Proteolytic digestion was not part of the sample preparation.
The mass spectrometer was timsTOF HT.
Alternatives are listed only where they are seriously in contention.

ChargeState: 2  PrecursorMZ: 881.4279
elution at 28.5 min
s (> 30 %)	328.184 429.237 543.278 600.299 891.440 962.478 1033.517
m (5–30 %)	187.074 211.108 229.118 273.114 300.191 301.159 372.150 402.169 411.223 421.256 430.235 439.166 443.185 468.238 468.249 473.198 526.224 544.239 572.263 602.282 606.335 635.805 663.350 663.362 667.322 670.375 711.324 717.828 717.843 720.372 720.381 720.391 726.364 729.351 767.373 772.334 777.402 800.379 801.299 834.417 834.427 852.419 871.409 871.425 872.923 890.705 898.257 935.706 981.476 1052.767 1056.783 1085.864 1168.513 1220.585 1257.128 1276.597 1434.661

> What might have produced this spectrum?
[Acetyl]-SVVTGGGEAAGGGGGGGARVF (confidence 99%)

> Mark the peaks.
211.11  b2-H2O
229.12  b2
300.19  a3
328.18  b3
411.22  b4-H2O
421.26  y3
429.24  b4
468.25  b5-H2O
543.28  b6
600.30  b7
606.34  y6
663.36  y7
667.32  y17++
711.32  b8-H2O
717.84  y18++
720.38  y8
729.35  b8
767.37  y19++
777.40  y9
800.38  b9
834.42  y10
871.41  b10
872.92  p-NH3++
891.44  y11
962.48  y12
1033.52  y13
1276.60  y16
1434.66  y18

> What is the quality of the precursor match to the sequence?
Computed m/z 881.4294, giving -1.7 ppm error.

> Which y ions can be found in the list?
y3, y6, y7, y8, y9, y10, y11, y12, y13, y16, y17, y18 and y19.

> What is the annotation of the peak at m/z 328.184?
The annotation at m/z 328.184 is b3, which stands for the first 3 residues (SVV), charge 1+.

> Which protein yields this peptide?
Protein phosphatase 1 regulatory subunit 14C (Ppp1r14c, Q8R4S0), residues 2 to 22.